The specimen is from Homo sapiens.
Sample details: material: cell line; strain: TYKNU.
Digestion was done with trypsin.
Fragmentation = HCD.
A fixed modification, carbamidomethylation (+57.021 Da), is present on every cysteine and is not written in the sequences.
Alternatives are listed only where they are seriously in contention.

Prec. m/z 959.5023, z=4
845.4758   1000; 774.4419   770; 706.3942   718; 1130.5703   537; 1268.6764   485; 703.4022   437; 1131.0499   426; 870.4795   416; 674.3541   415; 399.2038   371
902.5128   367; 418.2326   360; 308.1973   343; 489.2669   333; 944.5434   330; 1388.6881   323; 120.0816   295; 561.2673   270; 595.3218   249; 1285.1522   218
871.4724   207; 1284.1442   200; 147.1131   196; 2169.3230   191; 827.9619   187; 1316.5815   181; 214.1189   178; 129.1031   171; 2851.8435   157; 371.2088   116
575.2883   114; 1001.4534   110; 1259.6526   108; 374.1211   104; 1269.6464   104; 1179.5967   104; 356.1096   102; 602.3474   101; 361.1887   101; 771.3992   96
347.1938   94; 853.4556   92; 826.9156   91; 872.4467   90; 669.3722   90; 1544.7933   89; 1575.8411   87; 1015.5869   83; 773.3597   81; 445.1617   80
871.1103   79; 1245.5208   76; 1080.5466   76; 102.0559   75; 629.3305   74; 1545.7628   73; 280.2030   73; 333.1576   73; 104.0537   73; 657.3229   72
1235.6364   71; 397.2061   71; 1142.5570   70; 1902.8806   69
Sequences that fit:
- VNFAELPVPPGFPPIPGLESTMGVEEDAVAATLAAAEK (99%)
Mods: none; Calculated monoisotopic mass: 3833.9437 Da; Source protein: Coiled-coil and C2 domain-containing protein 1B (CC2D1B, Q5T0F9); Position in protein: 434-471; Neutral mass: 3833.980 Da; Order not fixed by the main ion series: V1-N2, A4-E5, P9-F12, P14-I15, P16-M22, G23-V24, E26-D27, A36-E37
Marked peaks:
845.4758   1000 = y9; 774.4419   770 = y8; 706.3942   718 = none; 1130.5703   537 = y23++; 1268.6764   485 = b12; 703.4022   437 = y7; 1131.0499   426 = none; 870.4795   416 = b8; 674.3541   415 = b6; 399.2038   371 = internal PPGF
902.5128   367 = none; 418.2326   360 = y4; 308.1973   343 = internal PPI; 489.2669   333 = y5; 944.5434   330 = y10; 1388.6881   323 = y14; 120.0816   295 = Imm-F; 561.2673   270 = b5; 595.3218   249 = internal PVPPGF; 1285.1522   218 = none
871.4724   207 = none; 1284.1442   200 = y26++; 147.1131   196 = y1; 2169.3230   191 = none; 827.9619   187 = none; 1316.5815   181 = none; 214.1189   178 = b2; 129.1031   171 = y1-H2O; 2851.8435   157 = none; 371.2088   116 = none
575.2883   114 = none; 1001.4534   110 = none; 1259.6526   108 = y13; 374.1211   104 = internal EED; 1269.6464   104 = none; 1179.5967   104 = none; 356.1096   102 = internal EED-H2O; 602.3474   101 = y6; 361.1887   101 = b3; 771.3992   96 = b7
347.1938   94 = y3; 853.4556   92 = b8-NH3; 826.9156   91 = none; 872.4467   90 = none; 669.3722   90 = none; 1544.7933   89 = y16; 1575.8411   87 = b15; 1015.5869   83 = y11; 773.3597   81 = none; 445.1617   80 = internal EEDA
871.1103   79 = none; 1245.5208   76 = none; 1080.5466   76 = none; 102.0559   75 = Imm-E; 629.3305   74 = none; 1545.7628   73 = none; 280.2030   73 = none; 333.1576   73 = internal NFA; 104.0537   73 = Imm-M; 657.3229   72 = b6-NH3
1235.6364   71 = y25++; 397.2061   71 = none; 1142.5570   70 = none; 1902.8806   69 = none